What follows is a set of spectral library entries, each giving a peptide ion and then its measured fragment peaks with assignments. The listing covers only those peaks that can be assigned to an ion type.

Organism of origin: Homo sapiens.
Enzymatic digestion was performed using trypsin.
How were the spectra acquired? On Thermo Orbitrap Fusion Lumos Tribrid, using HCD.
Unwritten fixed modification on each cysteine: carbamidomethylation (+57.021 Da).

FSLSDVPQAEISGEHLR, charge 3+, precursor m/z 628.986
(120.081 : 1.00) (imm. F)
(618.822 : 0.54) (y11++)
(698.356 : 0.51) (y6)
(1011.527 : 0.44) (y9)
(811.444 : 0.43) (y7)
(1236.635 : 0.31) (y11)
(940.484 : 0.28) (y8)
(207.114 : 0.22) (a2)
(110.071 : 0.19) (imm. H)
(175.120 : 0.17) (y1)
(297.157 : 0.17) (internal-PQA)
(235.109 : 0.14) (b2)
(611.323 : 0.14) (y5)
(426.196 : 0.11) (internal-PQAE)
Probability correct: 99%